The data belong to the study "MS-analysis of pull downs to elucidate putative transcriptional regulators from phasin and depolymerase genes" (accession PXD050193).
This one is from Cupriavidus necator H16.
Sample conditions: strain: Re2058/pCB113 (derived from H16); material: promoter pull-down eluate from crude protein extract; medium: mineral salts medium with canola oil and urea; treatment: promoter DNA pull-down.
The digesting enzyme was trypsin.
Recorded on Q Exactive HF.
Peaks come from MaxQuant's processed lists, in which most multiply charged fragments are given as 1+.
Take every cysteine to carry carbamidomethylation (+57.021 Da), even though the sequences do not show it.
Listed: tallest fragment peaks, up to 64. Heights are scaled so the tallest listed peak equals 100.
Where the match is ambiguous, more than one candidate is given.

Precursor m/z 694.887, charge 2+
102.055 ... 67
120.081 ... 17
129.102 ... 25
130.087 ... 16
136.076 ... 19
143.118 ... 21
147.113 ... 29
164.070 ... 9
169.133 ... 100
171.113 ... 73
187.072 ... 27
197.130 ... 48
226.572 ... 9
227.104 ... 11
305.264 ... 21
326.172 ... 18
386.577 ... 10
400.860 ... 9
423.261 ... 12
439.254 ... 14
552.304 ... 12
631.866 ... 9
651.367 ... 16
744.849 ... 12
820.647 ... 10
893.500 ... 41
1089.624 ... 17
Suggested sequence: LGEPVEIVEYLK (confidence 99%)
Calculated mass: 1387.7599 Da; Share of listed intensity explained: 57%; Species: Cupriavidus necator; Residues whose order the peaks leave open: L1-G2, P4-V5, E6-I7, Y10-L11
Peaks accounted for:
ion	m/z
y1	147.113
y3	423.261
y4	552.304
y5	651.367
y7	893.500
y9	1089.624
b2	171.113
y1-H2O	129.102
y1-NH3	130.087
a2	143.118
EPV internal	326.172
PVEI internal	439.254
immonium E	102.055
immonium Y	136.076